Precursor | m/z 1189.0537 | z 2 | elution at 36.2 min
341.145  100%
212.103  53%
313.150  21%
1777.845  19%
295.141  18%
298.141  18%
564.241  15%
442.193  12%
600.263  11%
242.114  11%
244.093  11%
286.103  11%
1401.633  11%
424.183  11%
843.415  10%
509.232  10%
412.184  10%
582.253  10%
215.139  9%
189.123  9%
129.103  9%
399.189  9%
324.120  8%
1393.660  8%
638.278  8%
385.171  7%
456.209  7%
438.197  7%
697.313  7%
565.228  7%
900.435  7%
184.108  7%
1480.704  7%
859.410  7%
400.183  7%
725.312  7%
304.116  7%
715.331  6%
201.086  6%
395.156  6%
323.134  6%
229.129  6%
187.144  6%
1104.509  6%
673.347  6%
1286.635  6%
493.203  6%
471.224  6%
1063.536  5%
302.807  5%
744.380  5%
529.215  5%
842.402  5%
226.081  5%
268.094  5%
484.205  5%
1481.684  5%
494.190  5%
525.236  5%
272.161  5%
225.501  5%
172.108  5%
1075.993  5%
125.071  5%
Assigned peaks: y2 +LG = 189.12; y11 = 1063.54; y15 = 1393.66; y16 +S = 1480.70; y19 +PAE = 1777.85; b5 = 471.22; b6 +E = 600.26; b7 +P = 697.31; y3-H2O = 272.16; b3-H2O = 242.11; b6-H2O = 582.25; b16-H2O = 1481.68
Ranked matches:
#1 ASTPNEPAESGTATKGSEAVDSTLG - fairly confident
Mods: none
Calculated monoisotopic mass: 2376.0929 Da
Bond coverage: 7 of 24
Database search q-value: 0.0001
Measured neutral mass: 2376.093 Da
Peptide ends: one end was not made by the enzyme
Stretches of unproven order: A1-N5, A8-E9, G11-T14, K15-T23, L24-G25

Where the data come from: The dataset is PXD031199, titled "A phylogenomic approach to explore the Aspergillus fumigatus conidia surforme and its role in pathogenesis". Sample conditions: material: conidial surface peptides (trypsin shaving); medium: potato dextrose agar. Digestion: trypsin. Acquired on Q Exactive HF.